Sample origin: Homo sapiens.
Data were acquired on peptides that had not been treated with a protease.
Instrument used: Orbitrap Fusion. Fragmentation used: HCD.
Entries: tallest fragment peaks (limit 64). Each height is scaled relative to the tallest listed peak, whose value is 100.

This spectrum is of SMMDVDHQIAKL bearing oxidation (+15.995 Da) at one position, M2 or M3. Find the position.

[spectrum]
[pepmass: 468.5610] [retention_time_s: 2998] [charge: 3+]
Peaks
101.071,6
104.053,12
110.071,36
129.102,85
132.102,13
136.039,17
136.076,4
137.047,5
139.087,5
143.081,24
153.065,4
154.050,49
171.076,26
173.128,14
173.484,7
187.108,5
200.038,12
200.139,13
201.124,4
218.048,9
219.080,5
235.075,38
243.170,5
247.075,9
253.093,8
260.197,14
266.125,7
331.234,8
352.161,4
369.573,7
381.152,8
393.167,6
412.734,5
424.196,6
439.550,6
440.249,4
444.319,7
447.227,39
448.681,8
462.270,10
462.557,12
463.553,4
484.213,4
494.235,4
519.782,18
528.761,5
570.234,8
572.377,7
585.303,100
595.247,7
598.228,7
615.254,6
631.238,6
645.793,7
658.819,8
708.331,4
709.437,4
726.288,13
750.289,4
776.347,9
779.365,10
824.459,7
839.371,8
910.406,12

The modification is assigned to M2: SM(ox)MDVDHQIAKL. ion(s): b2 at 235.075 and y10^2+ at 585.303 | fits: M2 | does not fit: M3.

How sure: 0.99
Ions assigned:
| m/z | ion |
|---|---|
| 585.30 | y10^2+ |
| 447.23 | p-CH4SO^3+ |
| 235.08 | b2 |
| 110.07 | immonium H |
| 171.08 | b2-CH4SO |
| 519.78 | y9^2+ |
| 260.20 | y2 |
| 132.10 | y1 |
| 462.56 | p-H2O^3+ |
| 104.05 | immonium M |
| 462.27 | y8^2+ |
| 331.23 | y3 |
| 381.15 | DHQ internal |
| 658.82 | y11^2+ |
| 572.38 | y5 |
| 444.32 | y4 |
| 824.46 | y7 |
| 439.55 | y11^3+ |
| 101.07 | immonium Q |
| 631.24 | b6-CH4SO |
| 243.17 | y2-NH3 |
| 412.73 | y7^2+ |
| 494.24 | DHQI internal |
| 352.16 | VDH internal |
| 709.44 | y6 |